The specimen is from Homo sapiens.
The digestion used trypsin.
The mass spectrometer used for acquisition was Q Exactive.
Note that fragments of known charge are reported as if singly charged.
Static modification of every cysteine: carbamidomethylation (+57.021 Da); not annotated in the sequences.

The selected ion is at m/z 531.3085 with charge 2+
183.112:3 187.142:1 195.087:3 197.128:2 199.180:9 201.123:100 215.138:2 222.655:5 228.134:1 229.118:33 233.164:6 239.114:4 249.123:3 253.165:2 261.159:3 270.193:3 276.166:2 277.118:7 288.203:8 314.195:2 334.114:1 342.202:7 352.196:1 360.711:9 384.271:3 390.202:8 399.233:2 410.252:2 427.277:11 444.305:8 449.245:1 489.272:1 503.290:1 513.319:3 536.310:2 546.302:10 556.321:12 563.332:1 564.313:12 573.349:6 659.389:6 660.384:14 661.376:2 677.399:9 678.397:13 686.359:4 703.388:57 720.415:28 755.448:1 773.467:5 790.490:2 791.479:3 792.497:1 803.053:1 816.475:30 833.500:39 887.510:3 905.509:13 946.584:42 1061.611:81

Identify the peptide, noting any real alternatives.
#1 DIIFELRR (high)

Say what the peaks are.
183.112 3 unknown
187.142 1 unknown
195.087 3 unknown
197.128 2 unknown
199.180 9 unknown
201.123 100 a(2)
215.138 2 unknown
222.655 5 unknown
228.134 1 unknown
229.118 33 b(2)
233.164 6 internal IF-CO
239.114 4 unknown
249.123 3 internal FE-CO
253.165 2 unknown
261.159 3 internal IF
270.193 3 internal LR
276.166 2 unknown
277.118 7 internal FE
288.203 8 unknown
314.195 2 y(2)-NH3
334.114 1 unknown
342.202 7 b(3)
352.196 1 y(5)-NH3^2+
360.711 9 y(5)^2+
384.271 3 unknown
390.202 8 internal IFE
399.233 2 internal ELR
410.252 2 unknown
427.277 11 y(3)-NH3
444.305 8 y(3)
449.245 1 unknown
489.272 1 b(4)
503.290 1 internal IIFE
513.319 3 unknown
536.310 2 unknown
546.302 10 internal FELR
556.321 12 y(4)-NH3
563.332 1 unknown
564.313 12 unknown
573.349 6 y(4)
659.389 6 unknown
660.384 14 unknown
661.376 2 unknown
677.399 9 unknown
678.397 13 unknown
686.359 4 unknown
703.388 57 y(5)-NH3
720.415 28 y(5)
755.448 1 unknown
773.467 5 unknown
790.490 2 unknown
791.479 3 unknown
792.497 1 unknown
803.053 1 unknown
816.475 30 y(6)-NH3
833.500 39 y(6)
887.510 3 unknown
905.509 13 unknown
946.584 42 y(7)
1061.611 81 prec

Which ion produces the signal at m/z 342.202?
For m/z 342.202, the assignment is b(3): the first 3 residues (DII), charge 1+.

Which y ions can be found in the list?
y3, y4, y5, y6 and y7.

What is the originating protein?
Engulfment and cell motility protein 1 (ELMO1, Q92556), residues 322 to 329 (not unique: other genes encoding it, 1).

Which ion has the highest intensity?
The peak at m/z 201.123 belongs to a(2), i.e. the first 2 residues (DI), charge 1+, minus CO.